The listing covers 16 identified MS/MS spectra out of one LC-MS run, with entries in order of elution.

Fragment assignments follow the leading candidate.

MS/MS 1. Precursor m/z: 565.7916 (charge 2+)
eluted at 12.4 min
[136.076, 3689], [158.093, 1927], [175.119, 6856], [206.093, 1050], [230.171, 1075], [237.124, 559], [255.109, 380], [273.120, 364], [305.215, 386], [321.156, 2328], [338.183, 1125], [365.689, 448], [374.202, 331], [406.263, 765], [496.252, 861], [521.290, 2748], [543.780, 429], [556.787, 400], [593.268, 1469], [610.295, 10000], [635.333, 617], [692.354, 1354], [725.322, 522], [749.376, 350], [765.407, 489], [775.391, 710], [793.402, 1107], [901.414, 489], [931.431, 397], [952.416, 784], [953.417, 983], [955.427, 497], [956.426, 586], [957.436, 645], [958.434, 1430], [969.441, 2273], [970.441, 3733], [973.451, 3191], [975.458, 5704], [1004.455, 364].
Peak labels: 175.119 = y1, 338.183 = y2, 496.252 = y4, 610.295 = y5, 725.322 = y6, 406.263 = b1, 521.290 = b2, 635.333 = b3, 692.354 = b4, 793.402 = b5, 158.093 = y1-NH3, 321.156 = y2-NH3, 593.268 = y5-NH3, 775.391 = b5-H2O, 765.407 = a5, 556.787 = parent-H2O 2+, 255.109 = internal NGT-H2O, 273.120 = internal NGT, 136.076 = imm Y, 305.215 = tag ion
Suggested sequence: [TMTpro]-TDNGTYR
Assignment confidence: confident, 99%
Not ruled out: none in contention
Explained intensity: 60%

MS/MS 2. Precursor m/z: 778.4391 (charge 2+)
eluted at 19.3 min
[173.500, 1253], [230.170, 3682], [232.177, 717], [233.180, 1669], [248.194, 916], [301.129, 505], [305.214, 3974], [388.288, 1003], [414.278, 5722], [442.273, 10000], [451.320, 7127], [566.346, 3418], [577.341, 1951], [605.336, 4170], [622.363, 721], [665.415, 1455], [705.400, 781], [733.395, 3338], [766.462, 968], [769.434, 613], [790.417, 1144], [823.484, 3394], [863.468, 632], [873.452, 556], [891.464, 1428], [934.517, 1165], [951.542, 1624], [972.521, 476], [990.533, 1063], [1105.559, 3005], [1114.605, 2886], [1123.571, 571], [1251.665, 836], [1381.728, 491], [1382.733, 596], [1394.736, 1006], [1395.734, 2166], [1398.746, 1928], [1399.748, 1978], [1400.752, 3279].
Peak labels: 451.320 = y1, 566.346 = y2, 665.415 = y3, 766.462 = y4, 823.484 = y5, 951.542 = y6, 1114.605 = y7, 442.273 = b1, 605.336 = b2, 733.395 = b3, 790.417 = b4, 891.464 = b5, 990.533 = b6, 1105.559 = b7, 934.517 = y6-NH3, 873.452 = b5-H2O, 972.521 = b6-H2O, 414.278 = a1, 577.341 = a2, 705.400 = a3, 863.468 = a5, 769.434 = parent-H2O 2+, 305.214 = tag ion
Suggested sequence: [TMTpro]-HYQGTVDK[TMTpro]
Assignment confidence: confident, 99%
Not ruled out: none in contention
Explained intensity: 72%
Organism: Rattus norvegicus

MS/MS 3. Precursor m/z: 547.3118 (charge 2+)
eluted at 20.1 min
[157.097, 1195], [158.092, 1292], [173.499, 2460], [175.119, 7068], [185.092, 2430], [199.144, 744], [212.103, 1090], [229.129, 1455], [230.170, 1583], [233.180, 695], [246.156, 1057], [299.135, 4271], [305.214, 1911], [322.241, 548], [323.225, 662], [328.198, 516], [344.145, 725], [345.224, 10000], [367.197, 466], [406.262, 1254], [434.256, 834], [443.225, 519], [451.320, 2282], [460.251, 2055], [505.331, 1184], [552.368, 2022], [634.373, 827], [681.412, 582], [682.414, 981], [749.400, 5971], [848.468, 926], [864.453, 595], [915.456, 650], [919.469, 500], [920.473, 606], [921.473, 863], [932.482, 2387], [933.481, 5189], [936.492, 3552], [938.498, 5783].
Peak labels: 175.119 = y1, 246.156 = y2, 345.224 = y3, 460.251 = y4, 406.262 = b1, 505.331 = b2, 634.373 = b3, 749.400 = b4, 848.468 = b5, 158.092 = y1-NH3, 229.129 = y2-NH3, 328.198 = y3-NH3, 443.225 = y4-NH3, 344.145 = internal VED, 305.214 = tag ion
Suggested sequence: [TMTpro]-TVEDVAR
Assignment confidence: confident, 99%
Not ruled out: none in contention
Explained intensity: 46%
Organism: Rattus norvegicus

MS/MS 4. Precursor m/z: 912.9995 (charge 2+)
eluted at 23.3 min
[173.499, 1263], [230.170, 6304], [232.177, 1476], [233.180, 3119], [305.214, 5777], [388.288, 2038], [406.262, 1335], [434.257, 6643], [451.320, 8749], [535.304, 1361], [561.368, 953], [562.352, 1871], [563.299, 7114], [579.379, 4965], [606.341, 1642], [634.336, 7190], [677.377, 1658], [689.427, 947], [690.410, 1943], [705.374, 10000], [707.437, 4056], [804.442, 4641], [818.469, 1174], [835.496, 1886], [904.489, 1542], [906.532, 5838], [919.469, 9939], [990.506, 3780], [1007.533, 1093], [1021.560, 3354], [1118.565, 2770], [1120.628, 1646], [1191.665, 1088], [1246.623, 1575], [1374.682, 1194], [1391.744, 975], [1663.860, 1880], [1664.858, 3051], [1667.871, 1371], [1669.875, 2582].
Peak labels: 451.320 = y1, 579.379 = y2, 707.437 = y3, 835.496 = y4, 906.532 = y5, 1021.560 = y6, 1120.628 = y7, 1191.665 = y8, 1391.744 = y10, 434.257 = b1, 563.299 = b2, 634.336 = b3, 705.374 = b4, 804.442 = b5, 919.469 = b6, 990.506 = b7, 1118.565 = b8, 1246.623 = b9, 1374.682 = b10, 561.368 = y2-H2O, 562.352 = y2-NH3, 689.427 = y3-H2O, 690.410 = y3-NH3, 818.469 = y4-NH3, 406.262 = a1, 535.304 = a2, 606.341 = a3, 677.377 = a4, 904.489 = parent-NH3 2+, 305.214 = tag ion
Suggested sequence: [TMTpro]-EEAAVDAQQQK[TMTpro]
Assignment confidence: confident, 99%
Not ruled out: none in contention
Explained intensity: 82%
Organism: Rattus norvegicus

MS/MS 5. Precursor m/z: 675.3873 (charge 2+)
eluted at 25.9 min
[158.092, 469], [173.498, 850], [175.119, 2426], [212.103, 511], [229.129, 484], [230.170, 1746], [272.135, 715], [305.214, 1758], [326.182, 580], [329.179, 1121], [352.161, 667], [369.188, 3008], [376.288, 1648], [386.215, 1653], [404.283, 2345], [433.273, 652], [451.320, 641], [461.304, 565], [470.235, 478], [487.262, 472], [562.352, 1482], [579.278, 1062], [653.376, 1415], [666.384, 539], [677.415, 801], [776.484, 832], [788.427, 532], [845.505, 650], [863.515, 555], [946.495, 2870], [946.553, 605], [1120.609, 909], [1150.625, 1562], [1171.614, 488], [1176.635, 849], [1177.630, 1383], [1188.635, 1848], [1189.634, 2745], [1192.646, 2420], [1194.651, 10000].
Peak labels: 175.119 = y1, 386.215 = y3, 487.262 = y4, 788.427 = y7, 946.495 = y9, 404.283 = b1, 461.304 = b2, 562.352 = b3, 776.484 = b5, 863.515 = b6, 158.092 = y1-NH3, 272.135 = y2-NH3, 369.188 = y3-NH3, 470.235 = y4-NH3, 845.505 = b6-H2O, 946.553 = b7-H2O, 376.288 = a1, 666.384 = parent-H2O 2+, 305.214 = tag ion
Suggested sequence: [TMTpro]-VGTITSTPNR
Assignment confidence: confident, 99%
Not ruled out: none in contention
Explained intensity: 42%
Organism: Rattus norvegicus

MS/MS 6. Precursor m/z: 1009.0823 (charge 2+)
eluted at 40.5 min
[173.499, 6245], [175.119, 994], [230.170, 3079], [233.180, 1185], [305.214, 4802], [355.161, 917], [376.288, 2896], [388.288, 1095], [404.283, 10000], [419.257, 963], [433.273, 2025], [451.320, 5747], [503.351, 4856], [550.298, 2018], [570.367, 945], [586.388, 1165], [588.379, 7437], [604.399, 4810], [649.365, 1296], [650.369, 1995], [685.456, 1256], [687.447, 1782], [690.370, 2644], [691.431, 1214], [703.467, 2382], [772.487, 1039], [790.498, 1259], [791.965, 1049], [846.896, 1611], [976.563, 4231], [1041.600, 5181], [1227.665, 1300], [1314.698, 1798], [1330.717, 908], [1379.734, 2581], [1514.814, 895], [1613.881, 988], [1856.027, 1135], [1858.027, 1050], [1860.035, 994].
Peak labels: 451.320 = y1, 588.379 = y2, 687.447 = y3, 1041.600 = y6, 1227.665 = y8, 1314.698 = y9, 1514.814 = y11, 1613.881 = y12, 404.283 = b1, 503.351 = b2, 604.399 = b3, 703.467 = b4, 790.498 = b5, 976.563 = b7, 1330.717 = b10, 570.367 = y2-H2O, 586.388 = b3-H2O, 685.456 = b4-H2O, 772.487 = b5-H2O, 376.288 = a1, 355.161 = internal PEQ, 305.214 = tag ion
Suggested sequence: [TMTpro]-VVTVSGEPEQVHK[TMTpro]
Assignment confidence: confident, 99%
Not ruled out: none in contention
Explained intensity: 67%

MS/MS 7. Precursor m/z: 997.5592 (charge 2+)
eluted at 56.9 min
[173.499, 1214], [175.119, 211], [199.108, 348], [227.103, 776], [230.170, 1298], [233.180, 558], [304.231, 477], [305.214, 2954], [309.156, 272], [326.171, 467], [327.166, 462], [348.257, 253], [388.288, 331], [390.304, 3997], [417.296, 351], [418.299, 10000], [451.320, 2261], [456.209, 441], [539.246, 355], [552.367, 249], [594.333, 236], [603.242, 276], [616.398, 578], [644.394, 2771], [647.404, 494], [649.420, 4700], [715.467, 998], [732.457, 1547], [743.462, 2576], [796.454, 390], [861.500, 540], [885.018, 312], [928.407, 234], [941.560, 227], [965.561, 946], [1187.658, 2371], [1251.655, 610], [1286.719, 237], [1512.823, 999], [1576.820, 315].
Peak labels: 451.320 = y1, 552.367 = y2, 649.420 = y3, 796.454 = y4, 1251.655 = y8, 1576.820 = y11, 418.299 = b1, 644.394 = b3, 743.462 = b4, 941.560 = b6, 732.457 = y4-CH4SO, 861.500 = y5-CH4SO, 1187.658 = y8-CH4SO, 1286.719 = y9-CH4SO, 1512.823 = y11-CH4SO, 390.304 = a1, 616.398 = a3, 715.467 = a4, 965.561 = parent-CH4SO 2+, 199.108 = internal PT, 227.103 = internal PE, 309.156 = internal PTQ-H2O, 326.171 = internal PEV, 327.166 = internal PTQ, 456.209 = internal PTQE, 603.242 = internal PTQEM[Oxidation], 305.214 = tag ion
Suggested sequence: [TMTpro]-LPEVPTQEM[Oxidation]PTK[TMTpro]
Assignment confidence: confident, 99%
Not ruled out: none in contention
Explained intensity: 87%
Organism: Rattus norvegicus

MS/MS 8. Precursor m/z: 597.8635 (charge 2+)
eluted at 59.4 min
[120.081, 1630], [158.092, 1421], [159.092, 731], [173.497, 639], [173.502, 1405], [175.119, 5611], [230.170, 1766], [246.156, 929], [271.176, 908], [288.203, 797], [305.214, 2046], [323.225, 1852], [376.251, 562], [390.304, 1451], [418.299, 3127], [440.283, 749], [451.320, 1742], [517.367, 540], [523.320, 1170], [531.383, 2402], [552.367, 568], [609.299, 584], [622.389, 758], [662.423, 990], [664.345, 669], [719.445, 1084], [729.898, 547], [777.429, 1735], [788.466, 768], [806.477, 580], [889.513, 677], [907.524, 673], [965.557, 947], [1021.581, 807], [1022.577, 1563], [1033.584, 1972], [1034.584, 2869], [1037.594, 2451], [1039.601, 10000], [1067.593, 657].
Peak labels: 175.119 = y1, 288.203 = y2, 664.345 = y6, 777.429 = y7, 418.299 = b1, 531.383 = b2, 662.423 = b3, 719.445 = b4, 806.477 = b5, 907.524 = b6, 158.092 = y1-NH3, 271.176 = y2-NH3, 788.466 = b5-H2O, 889.513 = b6-H2O, 390.304 = a1, 305.214 = tag ion
Suggested sequence: [TMTpro]-ILMGSTLR
Assignment confidence: confident, 99%
Not ruled out: none in contention
Explained intensity: 40%

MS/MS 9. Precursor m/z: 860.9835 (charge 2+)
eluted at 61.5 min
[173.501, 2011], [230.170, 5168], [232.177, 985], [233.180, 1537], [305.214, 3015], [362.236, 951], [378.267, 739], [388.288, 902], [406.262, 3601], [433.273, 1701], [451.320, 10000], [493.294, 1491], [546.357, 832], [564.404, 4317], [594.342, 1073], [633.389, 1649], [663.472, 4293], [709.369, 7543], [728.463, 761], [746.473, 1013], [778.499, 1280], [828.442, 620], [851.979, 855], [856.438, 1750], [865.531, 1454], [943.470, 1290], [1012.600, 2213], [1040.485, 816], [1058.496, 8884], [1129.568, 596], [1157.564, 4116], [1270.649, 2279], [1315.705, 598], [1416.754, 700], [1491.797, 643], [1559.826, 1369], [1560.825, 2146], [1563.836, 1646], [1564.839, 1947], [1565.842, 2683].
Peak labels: 451.320 = y1, 564.404 = y2, 663.472 = y3, 778.499 = y4, 865.531 = y5, 433.273 = y5 2+, 1012.600 = y6, 1315.705 = y9, 406.262 = b1, 493.294 = b2, 594.342 = b3, 709.369 = b4, 856.438 = b5, 943.470 = b6, 1058.496 = b7, 1157.564 = b8, 1270.649 = b9, 1040.485 = b7-H2O, 378.267 = a1, 828.442 = a5, 1129.568 = a8, 851.979 = parent-H2O 2+, 305.214 = tag ion
Suggested sequence: [TMTpro]-TSTDFSDVIK[TMTpro]
Assignment confidence: confident, 99%
Not ruled out: none in contention
Explained intensity: 71%

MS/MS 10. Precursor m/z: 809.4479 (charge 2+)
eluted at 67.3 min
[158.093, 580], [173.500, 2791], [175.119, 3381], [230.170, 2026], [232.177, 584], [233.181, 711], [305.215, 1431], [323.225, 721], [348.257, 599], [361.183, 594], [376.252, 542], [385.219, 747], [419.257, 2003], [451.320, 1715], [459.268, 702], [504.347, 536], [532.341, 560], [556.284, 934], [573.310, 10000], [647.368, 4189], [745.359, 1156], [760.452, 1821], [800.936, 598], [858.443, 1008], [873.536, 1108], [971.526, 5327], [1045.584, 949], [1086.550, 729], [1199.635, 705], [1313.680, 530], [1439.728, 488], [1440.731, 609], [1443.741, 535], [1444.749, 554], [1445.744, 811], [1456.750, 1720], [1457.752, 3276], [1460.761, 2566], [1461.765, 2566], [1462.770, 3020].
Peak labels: 175.119 = y1, 459.268 = y4, 573.310 = y5, 745.359 = y7, 858.443 = y8, 971.526 = y9, 1086.550 = y10, 1199.635 = y11, 419.257 = b1, 532.341 = b2, 647.368 = b3, 760.452 = b4, 873.536 = b5, 1045.584 = b7, 158.093 = y1-NH3, 385.219 = y3-NH3, 556.284 = y5-NH3, 504.347 = a2, 800.936 = parent-NH3 2+, 305.215 = tag ion
Suggested sequence: [TMTpro]-NLDILGDNGNLR
Assignment confidence: confident, 99%
Not ruled out: none in contention
Explained intensity: 59%
Organism: Rattus norvegicus

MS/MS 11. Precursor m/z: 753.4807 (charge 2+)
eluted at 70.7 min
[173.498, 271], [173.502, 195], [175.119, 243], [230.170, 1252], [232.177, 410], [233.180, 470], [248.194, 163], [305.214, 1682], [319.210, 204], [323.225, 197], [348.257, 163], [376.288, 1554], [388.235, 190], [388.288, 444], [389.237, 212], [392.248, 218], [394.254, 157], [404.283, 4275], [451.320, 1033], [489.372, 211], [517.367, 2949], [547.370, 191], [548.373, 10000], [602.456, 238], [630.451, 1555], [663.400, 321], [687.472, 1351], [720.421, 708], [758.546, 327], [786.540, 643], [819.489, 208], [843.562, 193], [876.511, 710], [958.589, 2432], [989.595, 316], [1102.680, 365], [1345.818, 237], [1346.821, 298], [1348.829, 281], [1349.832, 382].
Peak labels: 451.320 = y1, 548.373 = y2, 663.400 = y3, 720.421 = y4, 819.489 = y5, 876.511 = y6, 989.595 = y7, 1102.680 = y8, 404.283 = b1, 517.367 = b2, 630.451 = b3, 687.472 = b4, 786.540 = b5, 843.562 = b6, 958.589 = b7, 376.288 = a1, 489.372 = a2, 602.456 = a3, 758.546 = a5, 305.214 = tag ion
Suggested sequence: [TMTpro]-VLLGVGDPK[TMTpro]
Assignment confidence: confident, 99%
Not ruled out: none in contention
Explained intensity: 83%

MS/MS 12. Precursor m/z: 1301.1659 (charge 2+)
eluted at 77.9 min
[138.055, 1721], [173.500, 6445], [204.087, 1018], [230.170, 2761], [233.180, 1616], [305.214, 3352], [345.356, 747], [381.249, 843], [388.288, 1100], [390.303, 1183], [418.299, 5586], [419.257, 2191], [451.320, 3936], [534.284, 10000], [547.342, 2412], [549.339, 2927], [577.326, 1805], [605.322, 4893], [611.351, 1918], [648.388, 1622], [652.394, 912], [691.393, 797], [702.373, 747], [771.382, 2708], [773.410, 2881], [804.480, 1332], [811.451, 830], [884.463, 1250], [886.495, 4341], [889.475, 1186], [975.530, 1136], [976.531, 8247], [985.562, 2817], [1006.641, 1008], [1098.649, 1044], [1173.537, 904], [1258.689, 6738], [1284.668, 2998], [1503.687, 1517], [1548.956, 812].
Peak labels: 451.320 = y1, 611.351 = y2, 771.382 = y3, 884.463 = y4, 1173.537 = y6, 1503.687 = y9, 419.257 = b1, 534.284 = b2, 605.322 = b3, 702.373 = b4, 773.410 = b5, 886.495 = b6, 985.562 = b7, 1098.649 = b8, 577.326 = a3, 381.249 = internal PALV, 305.214 = tag ion
Suggested sequence: [TMTpro]-NDAPALVITTQC[Carbamidomethyl]EIC[Carbamidomethyl]C[Carbamidomethyl]K[TMTpro]
Assignment confidence: confident, 99%
Not ruled out: none in contention
Explained intensity: 46%

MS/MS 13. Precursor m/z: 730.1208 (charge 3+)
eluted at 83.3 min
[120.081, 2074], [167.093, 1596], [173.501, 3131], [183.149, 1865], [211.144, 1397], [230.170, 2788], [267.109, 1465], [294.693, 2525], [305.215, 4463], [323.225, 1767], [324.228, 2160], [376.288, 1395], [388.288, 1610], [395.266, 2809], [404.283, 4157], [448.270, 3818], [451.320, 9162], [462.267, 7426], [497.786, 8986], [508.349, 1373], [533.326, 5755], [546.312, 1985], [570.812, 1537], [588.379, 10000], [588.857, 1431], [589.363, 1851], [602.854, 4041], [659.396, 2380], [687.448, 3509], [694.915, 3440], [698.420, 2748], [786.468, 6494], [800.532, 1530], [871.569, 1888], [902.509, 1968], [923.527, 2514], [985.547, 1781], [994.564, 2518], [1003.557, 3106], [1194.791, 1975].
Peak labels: 451.320 = y1, 588.379 = y2, 294.693 = y2 2+, 687.448 = y3, 800.532 = y4, 871.569 = y5, 1194.791 = y8, 404.283 = b1, 533.326 = b2, 786.468 = b5, 923.527 = b6, 462.267 = b6 2+, 994.564 = b7, 497.786 = b7 2+, 546.312 = b8 2+, 602.854 = b9 2+, 659.396 = b10 2+, 694.915 = b11 2+, 376.288 = a1, 183.149 = internal PL-CO, 211.144 = internal PL, 324.228 = internal PLL, 395.266 = internal APLL, 508.349 = internal PLLAL, 305.215 = tag ion
Suggested sequence: [TMTpro]-VEPVGHAPLLALVHK[TMTpro]
Assignment confidence: confident, 99%
Not ruled out: none in contention
Explained intensity: 75%
Organism: Rattus norvegicus

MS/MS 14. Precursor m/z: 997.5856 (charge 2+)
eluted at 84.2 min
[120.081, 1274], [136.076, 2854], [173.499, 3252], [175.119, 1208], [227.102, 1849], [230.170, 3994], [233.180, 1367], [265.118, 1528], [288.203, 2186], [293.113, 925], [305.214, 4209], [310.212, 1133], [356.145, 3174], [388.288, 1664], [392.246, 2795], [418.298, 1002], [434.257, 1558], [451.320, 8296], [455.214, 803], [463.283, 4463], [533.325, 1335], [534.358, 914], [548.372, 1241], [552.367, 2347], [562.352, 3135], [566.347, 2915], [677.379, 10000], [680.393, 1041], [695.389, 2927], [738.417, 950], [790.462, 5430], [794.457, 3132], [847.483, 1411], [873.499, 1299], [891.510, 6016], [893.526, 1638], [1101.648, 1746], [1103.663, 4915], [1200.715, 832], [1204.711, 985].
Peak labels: 451.320 = y1, 566.347 = y2, 695.389 = y3, 794.457 = y4, 893.526 = y5, 1103.663 = y7, 1204.711 = y8, 392.246 = b1, 463.283 = b2, 562.352 = b3, 677.379 = b4, 790.462 = b5, 891.510 = b6, 1101.648 = b8, 1200.715 = b9, 873.499 = b6-H2O, 534.358 = a3, 310.212 = internal PIV, 305.214 = tag ion
Suggested sequence: [TMTpro]-SAVDLTPIVVEDK[TMTpro]
Assignment confidence: confident, 99%
Not ruled out: none in contention
Explained intensity: 64%
Organism: Rattus norvegicus

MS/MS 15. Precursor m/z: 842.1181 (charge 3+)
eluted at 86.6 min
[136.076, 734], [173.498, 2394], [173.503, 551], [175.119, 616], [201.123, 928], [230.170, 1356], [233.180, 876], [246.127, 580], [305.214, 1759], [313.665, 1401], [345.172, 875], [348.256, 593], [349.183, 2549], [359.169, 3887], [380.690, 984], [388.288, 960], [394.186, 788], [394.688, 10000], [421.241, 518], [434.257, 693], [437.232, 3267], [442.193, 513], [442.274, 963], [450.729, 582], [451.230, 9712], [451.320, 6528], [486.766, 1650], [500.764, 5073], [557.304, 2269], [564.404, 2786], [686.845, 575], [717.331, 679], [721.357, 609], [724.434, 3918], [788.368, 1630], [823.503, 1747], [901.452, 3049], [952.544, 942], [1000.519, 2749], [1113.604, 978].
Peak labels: 451.320 = y1, 564.404 = y2, 724.434 = y3, 823.503 = y4, 952.544 = y5, 442.274 = b1, 557.304 = b2, 717.331 = b3, 359.169 = b3 2+, 788.368 = b4, 394.688 = b4 2+, 901.452 = b5, 451.230 = b5 2+, 1000.519 = b6, 500.764 = b6 2+, 1113.604 = b7, 686.845 = b10 2+, 721.357 = b11-H2O 2+, 201.123 = internal IS, 305.214 = tag ion
Suggested sequence: [TMTpro]-HDC[Carbamidomethyl]ALVISGDSLEVC[Carbamidomethyl]LK[TMTpro]
Assignment confidence: confident, 99%
Not ruled out: none in contention
Explained intensity: 73%

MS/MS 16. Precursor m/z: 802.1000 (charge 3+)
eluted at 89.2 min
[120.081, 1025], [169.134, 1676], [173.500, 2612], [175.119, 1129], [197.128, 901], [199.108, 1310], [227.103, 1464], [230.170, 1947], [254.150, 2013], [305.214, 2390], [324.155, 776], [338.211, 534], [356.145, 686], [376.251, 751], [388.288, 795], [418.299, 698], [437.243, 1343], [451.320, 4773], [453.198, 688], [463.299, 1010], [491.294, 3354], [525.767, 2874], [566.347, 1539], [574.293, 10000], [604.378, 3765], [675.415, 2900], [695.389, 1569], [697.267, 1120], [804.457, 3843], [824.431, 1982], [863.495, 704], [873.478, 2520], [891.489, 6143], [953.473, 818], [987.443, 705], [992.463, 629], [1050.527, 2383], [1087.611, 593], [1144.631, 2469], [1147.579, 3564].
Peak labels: 451.320 = y1, 566.347 = y2, 695.389 = y3, 824.431 = y4, 953.473 = y5, 1050.527 = y6, 525.767 = y6 2+, 1147.579 = y7, 574.293 = y7 2+, 491.294 = b1, 604.378 = b2, 675.415 = b3, 804.457 = b4, 891.489 = b5, 1087.611 = b7, 1144.631 = b8, 873.478 = b5-H2O, 463.299 = a1, 863.495 = a5, 169.134 = internal PV-CO, 197.128 = internal PV, 199.108 = internal PE-CO, 227.103 = internal PE, 254.150 = internal PVG, 324.155 = internal PPE, 356.145 = internal PEE, 453.198 = internal PPEE, 697.267 = internal PPEEED, 305.214 = tag ion
Suggested sequence: [TMTpro]-WLAESPVGLPPEEEDK[TMTpro]
Assignment confidence: confident, 99%
Not ruled out: none in contention
Explained intensity: 85%

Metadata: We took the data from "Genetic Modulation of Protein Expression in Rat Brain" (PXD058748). Species: Rattus norvegicus. Sample conditions: material: whole brain. Enzyme: trypsin. The instrument in this experiment was Orbitrap Fusion; ions were fragmented by HCD.